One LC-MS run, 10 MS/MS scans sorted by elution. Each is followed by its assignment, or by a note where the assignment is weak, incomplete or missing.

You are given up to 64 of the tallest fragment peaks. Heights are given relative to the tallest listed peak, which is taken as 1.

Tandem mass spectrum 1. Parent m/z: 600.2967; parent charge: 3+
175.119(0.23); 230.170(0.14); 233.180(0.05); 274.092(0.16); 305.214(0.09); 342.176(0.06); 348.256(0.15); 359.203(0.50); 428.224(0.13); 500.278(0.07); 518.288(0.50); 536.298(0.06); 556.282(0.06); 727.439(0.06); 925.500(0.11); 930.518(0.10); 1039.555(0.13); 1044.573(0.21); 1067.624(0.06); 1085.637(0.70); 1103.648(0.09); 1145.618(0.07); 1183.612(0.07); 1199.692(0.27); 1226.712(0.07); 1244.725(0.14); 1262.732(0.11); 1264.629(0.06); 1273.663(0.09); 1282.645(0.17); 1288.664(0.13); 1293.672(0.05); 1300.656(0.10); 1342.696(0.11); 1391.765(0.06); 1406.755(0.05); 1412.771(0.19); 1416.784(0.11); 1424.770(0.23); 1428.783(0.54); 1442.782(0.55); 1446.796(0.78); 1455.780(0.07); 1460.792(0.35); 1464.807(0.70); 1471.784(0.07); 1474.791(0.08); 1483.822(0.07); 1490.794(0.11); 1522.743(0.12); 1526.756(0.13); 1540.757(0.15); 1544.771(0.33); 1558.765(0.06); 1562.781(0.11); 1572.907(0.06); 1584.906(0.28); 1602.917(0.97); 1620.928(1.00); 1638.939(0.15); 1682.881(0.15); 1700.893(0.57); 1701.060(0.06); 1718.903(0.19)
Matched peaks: 175.12 y1 | 359.20 y3 | 1183.61 y7 | 1145.62 b5 | 342.18 y3-NH3 | 428.22 y4-H3PO4 | 556.28 y5-H3PO4 | 1085.64 y7-H3PO4 | 518.29 b3-H3PO4 | 1342.70 b7-H3PO4 | 305.21 intact tag
Sequence: (tmtpro)-GSS(ph)PK(tmtpro)QS(ph)PSR
Estimated confidence: 85%
Next best: (tmtpro)-GS(ph)SPK(tmtpro)QS(ph)PSR (confidence 10%)
Error: +0.6 ppm; Species: Rattus norvegicus

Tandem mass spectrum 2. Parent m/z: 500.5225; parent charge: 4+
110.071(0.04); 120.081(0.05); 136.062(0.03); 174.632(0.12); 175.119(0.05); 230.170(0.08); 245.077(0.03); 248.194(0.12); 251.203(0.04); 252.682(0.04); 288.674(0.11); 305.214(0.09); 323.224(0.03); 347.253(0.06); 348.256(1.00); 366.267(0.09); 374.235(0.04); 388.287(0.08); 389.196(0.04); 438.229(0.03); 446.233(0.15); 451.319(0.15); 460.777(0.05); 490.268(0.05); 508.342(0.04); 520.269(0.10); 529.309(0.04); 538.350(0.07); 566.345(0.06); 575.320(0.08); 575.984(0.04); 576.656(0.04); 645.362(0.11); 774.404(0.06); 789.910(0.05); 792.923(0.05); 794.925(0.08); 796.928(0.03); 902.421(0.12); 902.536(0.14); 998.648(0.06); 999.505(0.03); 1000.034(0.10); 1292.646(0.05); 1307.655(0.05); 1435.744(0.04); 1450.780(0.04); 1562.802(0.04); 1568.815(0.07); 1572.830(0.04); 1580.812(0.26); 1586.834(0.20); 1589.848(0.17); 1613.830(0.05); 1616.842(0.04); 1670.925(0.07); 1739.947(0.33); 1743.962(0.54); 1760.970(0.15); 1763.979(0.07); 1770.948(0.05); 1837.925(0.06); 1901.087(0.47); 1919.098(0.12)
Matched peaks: 451.32 y1 | 566.35 y2 | 998.65 y3 | 288.67 b2²⁺ | 645.36 b3-H3PO4 | 774.40 b4-H3PO4 | 1450.78 b7-H3PO4 | 1000.03 parent²⁺ | 305.21 intact tag
Sequence: (tmtpro)-RDS(ph)EEK(tmtpro)DK(tmtpro)
Estimated confidence: 90%
Next best: -
Error: +0.2 ppm

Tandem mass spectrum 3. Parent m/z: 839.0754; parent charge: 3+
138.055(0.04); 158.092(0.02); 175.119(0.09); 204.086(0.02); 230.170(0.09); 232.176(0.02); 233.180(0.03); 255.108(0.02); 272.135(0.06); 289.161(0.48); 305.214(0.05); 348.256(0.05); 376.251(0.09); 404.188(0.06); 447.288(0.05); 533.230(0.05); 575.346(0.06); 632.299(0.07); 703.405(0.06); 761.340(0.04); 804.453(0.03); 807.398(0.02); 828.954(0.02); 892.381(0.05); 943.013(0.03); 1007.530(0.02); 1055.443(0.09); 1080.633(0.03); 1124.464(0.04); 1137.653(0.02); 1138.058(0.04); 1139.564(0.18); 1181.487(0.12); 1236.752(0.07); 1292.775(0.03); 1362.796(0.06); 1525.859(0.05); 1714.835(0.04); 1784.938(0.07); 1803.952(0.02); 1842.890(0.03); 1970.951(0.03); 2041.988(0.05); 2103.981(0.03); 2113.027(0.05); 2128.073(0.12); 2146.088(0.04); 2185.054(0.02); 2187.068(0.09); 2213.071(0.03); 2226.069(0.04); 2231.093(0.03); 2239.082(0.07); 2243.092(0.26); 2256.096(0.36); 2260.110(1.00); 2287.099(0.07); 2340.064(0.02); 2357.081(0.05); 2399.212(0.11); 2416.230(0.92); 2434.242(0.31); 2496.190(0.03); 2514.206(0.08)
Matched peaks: 175.12 y1 | 289.16 y2 | 404.19 y3 | 533.23 y4 | 632.30 y5 | 761.34 y6 | 892.38 y7 | 1055.44 y8 | 376.25 b1 | 447.29 b2 | 575.35 b3 | 703.41 b4 | 804.45 b5 | 1236.75 b6 | 158.09 y1-NH3 | 272.14 y2-NH3 | 1124.46 y9-H3PO4 | 1181.49 y10-H3PO4 | 807.40 y11-H3PO4²⁺ | 1714.84 y12-H3PO4 | 1842.89 y13-H3PO4 | 1970.95 y14-H3PO4 | 2041.99 y15-H3PO4 | 1362.80 b8-H3PO4 | 1525.86 b9-H3PO4 | 828.95 b10-H3PO4²⁺ | 943.01 b12-H3PO4²⁺ | 1007.53 b13-H3PO4²⁺ | 348.26 a1 | 305.21 intact tag
Sequence: (tmtpro)-AAQQTK(tmtpro)GS(ph)YMEVEDNR
Estimated confidence: 99%
Next best: -
Error: -1.1 ppm; Species: Rattus norvegicus

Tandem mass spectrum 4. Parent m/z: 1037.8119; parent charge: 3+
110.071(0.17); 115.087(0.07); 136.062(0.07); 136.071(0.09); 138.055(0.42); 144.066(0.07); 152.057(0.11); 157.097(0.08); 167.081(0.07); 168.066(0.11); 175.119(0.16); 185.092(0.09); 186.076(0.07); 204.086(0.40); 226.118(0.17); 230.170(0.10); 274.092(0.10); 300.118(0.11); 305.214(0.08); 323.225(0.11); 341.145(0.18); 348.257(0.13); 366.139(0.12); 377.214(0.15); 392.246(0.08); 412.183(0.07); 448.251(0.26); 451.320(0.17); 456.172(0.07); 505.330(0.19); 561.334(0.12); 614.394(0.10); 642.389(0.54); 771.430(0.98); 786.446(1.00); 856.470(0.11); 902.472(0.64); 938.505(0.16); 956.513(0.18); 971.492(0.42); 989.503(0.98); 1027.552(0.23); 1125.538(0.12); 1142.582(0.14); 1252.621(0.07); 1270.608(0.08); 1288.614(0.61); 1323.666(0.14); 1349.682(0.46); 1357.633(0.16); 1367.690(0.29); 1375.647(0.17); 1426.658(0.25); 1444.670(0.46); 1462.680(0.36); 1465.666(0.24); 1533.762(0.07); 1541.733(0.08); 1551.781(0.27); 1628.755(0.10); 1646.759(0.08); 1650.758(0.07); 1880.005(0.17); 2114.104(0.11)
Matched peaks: 175.12 y1 | 377.21 y3 | 448.25 y4 | 561.33 y5 | 786.45 y7 | 1125.54 y10 | 1465.67 y13 | 392.25 b1 | 505.33 b2 | 642.39 b3 | 771.43 b4 | 902.47 b5 | 989.50 b6 | 1288.61 b9 | 1375.65 b10 | 1462.68 b11 | 1646.76 b13 | 956.51 y9-H3PO4 | 1027.55 y10-H3PO4 | 1142.58 y11-H3PO4 | 1367.69 y13-H3PO4 | 1551.78 y15-H3PO4 | 971.49 b6-H2O | 1270.61 b9-H2O | 1357.63 b10-H2O | 1444.67 b11-H2O | 1541.73 b12-H2O | 1628.76 b13-H2O | 614.39 a3 | 157.10 SP-CO internal | 167.08 SP-H2O internal | 185.09 SP internal | 226.12 PQ internal | 300.12 PSD internal | 341.15 PQD internal | 412.18 PQDA internal | 110.07 immonium H | 305.21 intact tag
Sequence: (tmtpro)-SLHEMSPSDSSPSPQDATS(ph)PQLATTR
Estimated confidence: 95%
Next best: -
Error: -1.6 ppm; Species: Rattus norvegicus

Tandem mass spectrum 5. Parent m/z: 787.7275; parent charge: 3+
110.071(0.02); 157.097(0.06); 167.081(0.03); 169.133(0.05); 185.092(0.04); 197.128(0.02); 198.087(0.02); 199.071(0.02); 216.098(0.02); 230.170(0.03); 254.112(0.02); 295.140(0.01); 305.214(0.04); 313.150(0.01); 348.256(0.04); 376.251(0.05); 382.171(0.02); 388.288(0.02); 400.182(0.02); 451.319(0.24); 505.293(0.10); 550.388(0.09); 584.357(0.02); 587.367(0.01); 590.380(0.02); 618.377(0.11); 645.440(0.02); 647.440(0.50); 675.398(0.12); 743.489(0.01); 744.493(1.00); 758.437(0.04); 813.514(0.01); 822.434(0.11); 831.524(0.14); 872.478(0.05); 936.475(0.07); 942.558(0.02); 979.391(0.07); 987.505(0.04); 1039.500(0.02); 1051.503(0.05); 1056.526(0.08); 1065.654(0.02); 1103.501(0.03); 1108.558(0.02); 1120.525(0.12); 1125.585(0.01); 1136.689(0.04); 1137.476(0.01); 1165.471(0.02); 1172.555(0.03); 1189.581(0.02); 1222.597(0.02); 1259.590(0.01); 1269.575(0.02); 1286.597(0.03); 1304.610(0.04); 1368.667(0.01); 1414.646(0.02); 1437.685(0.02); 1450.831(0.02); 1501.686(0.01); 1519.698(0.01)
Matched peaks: 451.32 y1 | 550.39 y2 | 647.44 y3 | 744.49 y4 | 831.52 y5 | 376.25 b1 | 505.29 b2 | 618.38 b3 | 675.40 b4 | 822.43 b5 | 936.48 b6 | 1051.50 b7 | 813.51 y5-H2O | 942.56 y6-NH3 | 758.44 b5-CH4SO | 872.48 b6-CH4SO | 987.51 b7-CH4SO | 1120.53 b8-H3PO4 | 1304.61 b10-H3PO4 | 1519.70 b12-H3PO4 | 348.26 a1 | 590.38 a3 | 157.10 PS-CO internal | 167.08 PS-H2O internal | 169.13 PV-CO internal | 185.09 PS internal | 197.13 PV internal | 198.09 SQ-H2O internal | 216.10 SQ internal | 295.14 PSQ-H2O internal | 313.15 PSQ internal | 400.18 PSQS internal | 305.21 intact tag
Sequence: (tmtpro)-AELGM(ox)NDS(ph)PSQSPPVK(tmtpro)
Estimated confidence: 95%
Next best: -
Error: +1.1 ppm; Species: Rattus norvegicus

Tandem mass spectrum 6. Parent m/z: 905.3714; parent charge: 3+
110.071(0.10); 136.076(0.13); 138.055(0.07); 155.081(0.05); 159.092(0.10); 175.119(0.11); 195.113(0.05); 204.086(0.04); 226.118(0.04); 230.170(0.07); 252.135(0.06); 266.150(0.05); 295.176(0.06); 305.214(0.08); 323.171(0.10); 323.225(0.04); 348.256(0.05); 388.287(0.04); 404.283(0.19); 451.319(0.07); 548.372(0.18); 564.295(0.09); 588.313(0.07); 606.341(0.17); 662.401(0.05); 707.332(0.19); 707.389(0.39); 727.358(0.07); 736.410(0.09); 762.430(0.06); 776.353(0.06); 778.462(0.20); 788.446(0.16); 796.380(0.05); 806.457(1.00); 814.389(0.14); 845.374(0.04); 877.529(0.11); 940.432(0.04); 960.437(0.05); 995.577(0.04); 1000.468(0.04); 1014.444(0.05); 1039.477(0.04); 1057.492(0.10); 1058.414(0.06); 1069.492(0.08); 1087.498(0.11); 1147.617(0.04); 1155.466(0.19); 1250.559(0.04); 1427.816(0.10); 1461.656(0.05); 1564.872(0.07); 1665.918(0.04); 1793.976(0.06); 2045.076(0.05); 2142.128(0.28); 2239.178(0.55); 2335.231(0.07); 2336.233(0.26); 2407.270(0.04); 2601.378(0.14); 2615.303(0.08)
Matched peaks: 175.12 y1 | 707.33 y7 | 1058.41 y10 | 1155.47 y11 | 564.30 b3 | 727.36 b4 | 814.39 b5 | 1000.47 b6 | 1087.50 b7 | 1250.56 b8 | 776.35 y8-H3PO4 | 960.44 y10-H3PO4 | 1057.49 y11-H3PO4 | 796.38 b5-H2O | 1069.49 b7-H2O | 1461.66 b10-H3PO4 | 136.08 immonium Y | 159.09 immonium W | 305.21 intact tag
Sequence: (tmtpro)-GSDYSWSYQT(ph)PPSS(ph)PSSSSSR
Estimated confidence: 95%
Next best: -
Error: +0.6 ppm

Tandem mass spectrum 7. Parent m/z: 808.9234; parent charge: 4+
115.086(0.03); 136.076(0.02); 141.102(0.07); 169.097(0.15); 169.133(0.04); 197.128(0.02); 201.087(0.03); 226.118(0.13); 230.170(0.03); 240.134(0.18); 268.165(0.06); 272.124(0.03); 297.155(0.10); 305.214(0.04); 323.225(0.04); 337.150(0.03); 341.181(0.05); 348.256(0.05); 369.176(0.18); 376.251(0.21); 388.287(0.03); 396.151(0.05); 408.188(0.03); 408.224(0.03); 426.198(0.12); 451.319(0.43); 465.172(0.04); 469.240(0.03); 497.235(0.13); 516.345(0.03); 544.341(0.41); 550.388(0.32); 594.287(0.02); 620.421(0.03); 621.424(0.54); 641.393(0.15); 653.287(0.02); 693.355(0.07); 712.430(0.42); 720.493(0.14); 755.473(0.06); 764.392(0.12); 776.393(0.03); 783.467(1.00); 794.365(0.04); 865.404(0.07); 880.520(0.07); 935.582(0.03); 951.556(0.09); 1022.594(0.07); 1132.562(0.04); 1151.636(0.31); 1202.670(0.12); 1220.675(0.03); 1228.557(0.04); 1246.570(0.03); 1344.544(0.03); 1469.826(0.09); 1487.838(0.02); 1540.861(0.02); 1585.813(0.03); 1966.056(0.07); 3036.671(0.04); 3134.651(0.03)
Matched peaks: 451.32 y1 | 550.39 y2 | 621.42 y3 | 720.49 y4 | 935.58 y6 | 1585.81 y12 | 376.25 b1 | 544.34 b3 | 641.39 b4 | 712.43 b5 | 783.47 b6 | 880.52 b7 | 951.56 b8 | 1022.59 b9 | 1151.64 b10 | 1220.68 y9-H3PO4 | 1487.84 y12-H3PO4 | 1132.56 y19-H2O²⁺ | 348.26 a1 | 516.35 a3 | 755.47 a6 | 141.10 PA-CO internal | 169.10 PA internal | 169.13 PV-CO internal | 197.13 PV internal | 201.09 AE internal | 226.12 PQ internal | 240.13 APA internal | 268.17 APV internal | 272.12 AAE internal | 297.16 PQA internal | 369.18 PAAE internal | 408.22 PAPAA internal | 426.20 AEPQ internal | 497.24 PQAEA internal | 594.29 PAAEPQ internal | 305.21 intact tag
Sequence: (tmtpro)-APAPAAPAAEPQAEAPVAS(ph)SEQSVAVK(tmtpro)
Estimated confidence: 50%
Next best: (tmtpro)-APAPAAPAAEPQAEAPVASS(ph)EQSVAVK(tmtpro) (confidence 45%)
Species: Rattus norvegicus

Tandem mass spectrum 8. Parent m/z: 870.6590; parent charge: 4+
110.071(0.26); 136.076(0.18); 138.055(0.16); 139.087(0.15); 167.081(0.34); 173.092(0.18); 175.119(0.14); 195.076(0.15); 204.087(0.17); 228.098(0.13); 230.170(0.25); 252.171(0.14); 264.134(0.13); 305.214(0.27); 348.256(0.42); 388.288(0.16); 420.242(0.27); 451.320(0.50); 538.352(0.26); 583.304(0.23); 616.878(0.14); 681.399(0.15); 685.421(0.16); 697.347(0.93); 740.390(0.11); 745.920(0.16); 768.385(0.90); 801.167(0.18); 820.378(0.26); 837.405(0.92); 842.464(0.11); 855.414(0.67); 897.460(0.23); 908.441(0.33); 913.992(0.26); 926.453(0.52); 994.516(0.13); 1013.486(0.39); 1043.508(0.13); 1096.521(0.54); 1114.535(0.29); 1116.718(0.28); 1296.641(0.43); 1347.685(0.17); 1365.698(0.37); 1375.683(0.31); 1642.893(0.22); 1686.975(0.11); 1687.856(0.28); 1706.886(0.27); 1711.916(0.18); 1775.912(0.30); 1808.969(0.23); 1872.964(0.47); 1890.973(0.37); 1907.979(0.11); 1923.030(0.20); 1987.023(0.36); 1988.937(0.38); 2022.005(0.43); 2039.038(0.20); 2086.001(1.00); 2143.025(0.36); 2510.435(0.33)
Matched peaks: 451.32 y1 | 538.35 y2 | 685.42 y3 | 616.88 y5²⁺ | 681.40 y6²⁺ | 745.92 y7²⁺ | 1988.94 y11 | 2086.00 y12 | 1043.51 y12²⁺ | 420.24 b1 | 583.30 b2 | 697.35 b3 | 768.39 b4 | 855.41 b5 | 926.45 b6 | 1013.49 b7 | 1114.54 b8 | 1706.89 y9-H3PO4 | 897.46 y10-H3PO4²⁺ | 1890.97 y11-H3PO4 | 2022.01 y12-CH4SO | 994.52 y12-H3PO4²⁺ | 837.41 b5-H2O | 908.44 b6-H2O | 1096.52 b8-H2O | 1296.64 b10-H3PO4 | 740.39 a4 | 136.08 immonium Y | 305.21 intact tag
Sequence: (tmtpro)-DYNASASTIS(ph)PPSS(ph)M(ox)EEDK(tmtpro)FSK(tmtpro)
Estimated confidence: 70%
Next best: (tmtpro)-DYNASASTIS(ph)PPS(ph)SM(ox)EEDK(tmtpro)FSK(tmtpro) (confidence 30%)
Species: Rattus norvegicus

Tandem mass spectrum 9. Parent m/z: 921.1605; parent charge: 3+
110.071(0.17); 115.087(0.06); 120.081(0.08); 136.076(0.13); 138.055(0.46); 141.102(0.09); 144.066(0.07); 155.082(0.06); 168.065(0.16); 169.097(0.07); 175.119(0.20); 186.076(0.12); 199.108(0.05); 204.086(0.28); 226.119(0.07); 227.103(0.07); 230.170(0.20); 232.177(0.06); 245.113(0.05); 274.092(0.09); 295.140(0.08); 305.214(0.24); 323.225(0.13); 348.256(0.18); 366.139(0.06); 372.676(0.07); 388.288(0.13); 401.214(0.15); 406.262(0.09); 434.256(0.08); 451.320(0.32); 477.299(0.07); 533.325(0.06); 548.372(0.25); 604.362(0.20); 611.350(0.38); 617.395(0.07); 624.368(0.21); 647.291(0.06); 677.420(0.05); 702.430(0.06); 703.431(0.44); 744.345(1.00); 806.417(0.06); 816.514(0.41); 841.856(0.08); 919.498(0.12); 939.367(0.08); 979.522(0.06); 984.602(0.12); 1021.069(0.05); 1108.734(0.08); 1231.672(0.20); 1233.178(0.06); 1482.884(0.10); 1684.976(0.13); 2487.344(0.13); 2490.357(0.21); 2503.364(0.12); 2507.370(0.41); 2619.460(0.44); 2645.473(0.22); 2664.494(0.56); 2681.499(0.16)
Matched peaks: 175.12 y1 | 401.21 y3 | 611.35 y5 | 406.26 b1 | 477.30 b2 | 624.37 b3 | 677.42 b7²⁺ | 1482.88 b8 | 1684.98 b10 | 979.52 y9-H3PO4 | 120.08 immonium F | 305.21 intact tag
Sequence: (tmtpro)-TAFPSK(tmtpro)LETTPTTS(ph)PLPER
Estimated confidence: 75%
Next best: (tmtpro)-TAFPSK(tmtpro)LETTPTT(ph)SPLPER (confidence 5%); (tmtpro)-TAFPSK(tmtpro)LETTPT(ph)TSPLPER (confidence 5%)

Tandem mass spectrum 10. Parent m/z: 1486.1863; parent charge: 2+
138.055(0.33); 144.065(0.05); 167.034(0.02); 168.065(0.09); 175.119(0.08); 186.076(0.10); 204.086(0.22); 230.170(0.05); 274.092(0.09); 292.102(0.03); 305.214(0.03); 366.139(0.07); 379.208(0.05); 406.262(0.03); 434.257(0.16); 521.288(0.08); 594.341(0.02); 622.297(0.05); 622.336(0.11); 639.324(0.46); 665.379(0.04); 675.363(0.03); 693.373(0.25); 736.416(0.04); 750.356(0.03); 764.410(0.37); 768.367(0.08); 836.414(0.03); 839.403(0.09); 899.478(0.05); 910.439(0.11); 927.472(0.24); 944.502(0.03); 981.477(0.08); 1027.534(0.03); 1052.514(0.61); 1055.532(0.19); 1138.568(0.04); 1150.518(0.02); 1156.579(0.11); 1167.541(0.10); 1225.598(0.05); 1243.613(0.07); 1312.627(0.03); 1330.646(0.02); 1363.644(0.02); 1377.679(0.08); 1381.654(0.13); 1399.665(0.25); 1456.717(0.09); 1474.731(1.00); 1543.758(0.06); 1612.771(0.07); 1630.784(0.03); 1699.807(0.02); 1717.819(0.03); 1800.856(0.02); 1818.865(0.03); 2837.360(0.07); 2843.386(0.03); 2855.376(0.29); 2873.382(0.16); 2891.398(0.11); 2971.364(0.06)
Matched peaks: 175.12 y1 | 379.21 y3 | 639.32 y5 | 768.37 y6 | 839.40 y7 | 910.44 y8 | 981.48 y9 | 1052.51 y10 | 1167.54 y11 | 1377.68 y13 | 1474.73 y14 | 434.26 b1 | 521.29 b2 | 622.34 b3 | 693.37 b4 | 764.41 b5 | 927.47 b6 | 1055.53 b7 | 1156.58 b8 | 1243.61 b9 | 1330.65 b10 | 622.30 y5-NH3 | 750.36 y6-H2O | 1150.52 y11-NH3 | 1456.72 y14-H2O | 1543.76 y15-H3PO4 | 1630.78 y16-H3PO4 | 1717.82 y17-H3PO4 | 1818.87 y18-H3PO4 | 675.36 b4-H2O | 1138.57 b8-H2O | 1225.60 b9-H2O | 1312.63 b10-H2O | 1399.67 b11-H3PO4 | 406.26 a1 | 594.34 a3 | 665.38 a4 | 736.42 a5 | 899.48 a6 | 1027.53 a7 | 2971.36 parent | 305.21 intact tag
Sequence: (tmtpro)-ESTAAYQTSSS(ph)PPIDAAAAEPYGFR
Estimated confidence: 99%
Next best: -
Error: -1.0 ppm; Species: Rattus norvegicus

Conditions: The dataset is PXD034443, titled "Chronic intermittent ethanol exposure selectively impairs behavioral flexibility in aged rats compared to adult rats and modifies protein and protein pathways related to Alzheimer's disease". Sample: Rattus norvegicus. Hippocampus homogenized in 8 M urea/HEPES by sonication, reduced with TCEP, alkylated with iodoacetamide, trypsin digested; TMTpro labelled, fractionated, phosphopeptides enriched for phospho runs; analysed on Q Exactive HF. Conditions of this sample: material: hippocampus; time: aged (70 weeks old at start); extract: phosphopeptide enrichment; tmt mix: ethanol gavage and water gavage rats; fraction: 5. Digestion of the proteins employed trypsin. Instrument used: Q Exactive HF.